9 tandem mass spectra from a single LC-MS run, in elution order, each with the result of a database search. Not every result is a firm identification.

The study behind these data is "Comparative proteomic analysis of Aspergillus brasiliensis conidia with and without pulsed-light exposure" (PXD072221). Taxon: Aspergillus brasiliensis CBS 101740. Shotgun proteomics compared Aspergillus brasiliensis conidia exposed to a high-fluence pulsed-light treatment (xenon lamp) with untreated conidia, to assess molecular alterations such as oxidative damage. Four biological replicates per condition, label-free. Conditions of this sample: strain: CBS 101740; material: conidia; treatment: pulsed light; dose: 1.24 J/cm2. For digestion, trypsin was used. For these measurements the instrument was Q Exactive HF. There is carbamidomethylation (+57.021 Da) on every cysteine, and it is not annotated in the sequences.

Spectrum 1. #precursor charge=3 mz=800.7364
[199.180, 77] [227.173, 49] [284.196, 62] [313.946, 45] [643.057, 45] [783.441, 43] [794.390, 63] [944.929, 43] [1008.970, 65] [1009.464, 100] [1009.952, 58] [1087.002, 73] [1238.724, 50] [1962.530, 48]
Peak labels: 794.390 -> y16(2+); 1008.970 -> y21(2+); 1087.002 -> y23(2+); 227.173 -> b2; 284.196 -> b3; 199.180 -> a2; 1009.464 -> y21(2+) iso1
Candidate peptides:
- LLGVEAGGDGVDTDRHSATLSGGSK as its M+1 isotope (60%)
Measured neutral mass: 2399.187 Da (M+1 peak)

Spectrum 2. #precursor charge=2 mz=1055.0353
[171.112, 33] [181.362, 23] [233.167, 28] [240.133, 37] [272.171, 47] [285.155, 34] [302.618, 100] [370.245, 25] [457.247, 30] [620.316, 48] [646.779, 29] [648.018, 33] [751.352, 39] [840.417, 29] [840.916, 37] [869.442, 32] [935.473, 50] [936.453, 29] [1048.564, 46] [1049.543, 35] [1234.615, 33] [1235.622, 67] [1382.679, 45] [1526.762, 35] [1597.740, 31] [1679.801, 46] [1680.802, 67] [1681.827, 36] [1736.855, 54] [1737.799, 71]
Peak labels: 272.171 -> y2; 457.247 -> y4; 620.316 -> y5; 751.352 -> y6; 935.473 -> y8; 1048.564 -> y9; 1234.615 -> y11; 1679.801 -> y16; 840.417 -> y16(2+); 1736.855 -> y17; 171.112 -> b2; 240.133 -> b3-18; 840.916 -> y16(2+) iso1; 1235.622 -> y11 iso1; 1680.802 -> y16 iso1
Candidate peptides:
- VASIGPGGSFGELALMYNAPR as its M+2 isotope (99%)
Calculated mass: 2106.0568 Da; Explained intensity: 53%; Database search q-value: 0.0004; Protein: cAMP-dependent protein kinase regulatory subunit (ASPBRDRAFT_43348, A0A1L9UJU7); Location: 227-247; Species: Aspergillus brasiliensis; Measured neutral mass: 2108.056 Da (M+2 peak)

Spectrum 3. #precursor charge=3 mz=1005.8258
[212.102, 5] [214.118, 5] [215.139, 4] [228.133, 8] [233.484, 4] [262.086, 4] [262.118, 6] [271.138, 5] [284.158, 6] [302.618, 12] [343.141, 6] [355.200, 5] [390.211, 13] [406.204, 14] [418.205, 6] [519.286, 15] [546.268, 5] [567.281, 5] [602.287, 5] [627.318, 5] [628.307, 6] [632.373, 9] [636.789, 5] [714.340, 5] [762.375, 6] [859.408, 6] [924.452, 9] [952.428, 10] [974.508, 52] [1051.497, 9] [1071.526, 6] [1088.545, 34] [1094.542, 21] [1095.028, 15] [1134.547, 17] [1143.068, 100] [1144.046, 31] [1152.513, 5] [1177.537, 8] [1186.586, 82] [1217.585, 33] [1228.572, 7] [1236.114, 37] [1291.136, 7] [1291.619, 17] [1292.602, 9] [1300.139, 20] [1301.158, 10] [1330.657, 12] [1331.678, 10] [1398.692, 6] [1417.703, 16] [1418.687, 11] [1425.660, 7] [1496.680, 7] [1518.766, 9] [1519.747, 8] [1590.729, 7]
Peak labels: 406.204 -> y4; 519.286 -> y5; 632.373 -> y6; 974.508 -> y9; 1088.545 -> y10; 1217.585 -> y11; 1330.657 -> y12; 1417.703 -> y13; 1518.766 -> y14; 952.428 -> b9; 1051.497 -> b10; 1425.660 -> b13; 1496.680 -> b14; 1071.526 -> y10-17; 1134.547 -> b11-18; 343.141 -> PNM internal
Candidate peptides:
- GTLEGHNGWVTCLATSLENPNMLLSGSR as its M+1 isotope (90%)
Calculated mass: 3013.4386 Da; Explained intensity: 32%; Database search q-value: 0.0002; Protein: Uncharacterized protein (ASPBRDRAFT_39823, A0A1L9USF9); Location: 9-36; Species: Aspergillus brasiliensis; Measured neutral mass: 3014.456 Da (M+1 peak)

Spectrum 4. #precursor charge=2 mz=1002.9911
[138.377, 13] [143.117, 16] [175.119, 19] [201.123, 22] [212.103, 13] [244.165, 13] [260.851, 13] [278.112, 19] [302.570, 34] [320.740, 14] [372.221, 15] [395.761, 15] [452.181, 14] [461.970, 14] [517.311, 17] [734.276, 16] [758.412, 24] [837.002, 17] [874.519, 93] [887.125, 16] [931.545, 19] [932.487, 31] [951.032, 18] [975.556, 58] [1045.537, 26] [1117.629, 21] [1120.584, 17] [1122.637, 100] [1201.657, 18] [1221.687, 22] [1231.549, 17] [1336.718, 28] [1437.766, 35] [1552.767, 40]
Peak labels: 175.119 -> y1; 517.311 -> y4; 874.519 -> y7; 975.556 -> y8; 1122.637 -> y9; 1221.687 -> y10; 1336.718 -> y11; 1437.766 -> y12; 452.181 -> b4; 372.221 -> y3-17; 278.112 -> NY internal
Candidate peptides:
- SSNYDTDVFTPIFQTIR as its M+1 isotope (99%)
Calculated mass: 2002.9636 Da; Explained intensity: 49%; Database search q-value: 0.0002; Protein: Alanine--tRNA ligase (ALA1, A0A1L9UII1); Location: 319-335; Species: Aspergillus brasiliensis; Measured neutral mass: 2003.968 Da (M+1 peak)

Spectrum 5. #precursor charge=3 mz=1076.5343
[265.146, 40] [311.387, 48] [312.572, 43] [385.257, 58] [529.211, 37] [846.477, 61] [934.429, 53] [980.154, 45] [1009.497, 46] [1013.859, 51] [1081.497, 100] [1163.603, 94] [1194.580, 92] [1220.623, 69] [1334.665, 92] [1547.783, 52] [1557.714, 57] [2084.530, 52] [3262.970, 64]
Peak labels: 385.257 -> y3; 846.477 -> y7; 1163.603 -> y10; 1220.623 -> y11; 1334.665 -> y12; 1547.783 -> y15; 934.429 -> b8; 1081.497 -> b9; 1194.580 -> b10
Candidate peptides:
- RGTEDLDFFIGDEALAAANGPGYAINYPIR as its M+1 isotope (90%)
Calculated mass: 3225.5731 Da; Explained intensity: 58%; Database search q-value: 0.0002; Protein: Actin (ASPBRDRAFT_44667, A0A1L9UFP9); Location: 75-104; Species: Aspergillus brasiliensis; Measured neutral mass: 3226.581 Da (M+1 peak)

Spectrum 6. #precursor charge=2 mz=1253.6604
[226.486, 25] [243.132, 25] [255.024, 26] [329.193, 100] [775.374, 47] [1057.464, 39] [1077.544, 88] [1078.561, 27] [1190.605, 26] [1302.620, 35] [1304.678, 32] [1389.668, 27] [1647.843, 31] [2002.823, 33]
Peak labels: 1077.544 -> y11; 1304.678 -> y13; 1647.843 -> y16; 243.132 -> b2
Candidate peptides:
- IELSSSLQTEINLPFITADASGAK as its M+1 isotope (60%)
Measured neutral mass: 2505.306 Da (M+1 peak)

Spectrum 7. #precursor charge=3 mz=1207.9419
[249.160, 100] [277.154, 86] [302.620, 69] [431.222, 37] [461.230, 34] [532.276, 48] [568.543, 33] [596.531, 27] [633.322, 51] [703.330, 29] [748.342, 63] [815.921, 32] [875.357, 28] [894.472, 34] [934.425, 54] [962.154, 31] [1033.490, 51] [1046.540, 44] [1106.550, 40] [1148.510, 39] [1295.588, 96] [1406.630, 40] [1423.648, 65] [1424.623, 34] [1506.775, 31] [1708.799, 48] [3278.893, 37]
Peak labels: 461.230 -> y4; 532.276 -> y5; 633.322 -> y6; 748.342 -> y7; 934.425 -> y8; 1033.490 -> y9; 1148.510 -> y10; 1295.588 -> y11; 1423.648 -> y12; 277.154 -> b2; 1406.630 -> y12-17; 703.330 -> y12-18(2+); 431.222 -> b4-18; 249.160 -> a2
Candidate peptides:
- YIATLGVEVHPLGFSTNLGNIQFDVWDTAGQEK as its M+2 isotope (60%)
- YIATLGVEVHPLGFSTNLGN[Deamidated]IQFDVWDTAGQEK as its M+1 isotope (20%)
The extra dalton could be deamidation or an isotope peak.
Protein: GTP-binding nuclear protein (ASPBRDRAFT_40949, A0A1L9UNS6); Location: 36-68; Species: Aspergillus brasiliensis; Measured neutral mass: 3620.804 Da (M+2 peak)

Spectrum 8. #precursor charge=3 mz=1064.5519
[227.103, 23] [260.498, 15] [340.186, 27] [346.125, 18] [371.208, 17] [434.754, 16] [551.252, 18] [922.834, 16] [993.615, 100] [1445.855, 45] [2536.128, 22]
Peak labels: 371.208 -> y3; 993.615 -> y9; 1445.855 -> y13; 227.103 -> PE internal; 340.186 -> PEL internal; 346.125 -> TDE internal
Candidate peptides:
- LGAGDQGIM[Oxidation]FGYATDETPELLPLTVVLSHK as its M+3 isotope (60%)
Measured neutral mass: 3190.634 Da (M+3 peak)

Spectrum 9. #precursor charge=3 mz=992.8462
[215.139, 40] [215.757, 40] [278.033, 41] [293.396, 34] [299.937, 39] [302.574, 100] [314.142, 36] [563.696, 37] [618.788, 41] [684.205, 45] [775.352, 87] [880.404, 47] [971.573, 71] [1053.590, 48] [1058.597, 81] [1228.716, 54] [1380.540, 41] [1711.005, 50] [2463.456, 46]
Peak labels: 971.573 -> y9; 1058.597 -> y10; 1228.716 -> y12; 775.352 -> b8
Candidate peptides:
- AFADALDAIPM[Oxidation]TLAENSGLSPIETLASIK as its M+1 isotope (50%)
- AFADALDAIPM[Oxidation]TLAEN[Deamidated]SGLSPIETLASIK (5%)
The extra dalton could be deamidation or an isotope peak.
Measured neutral mass: 2975.517 Da (M+1 peak)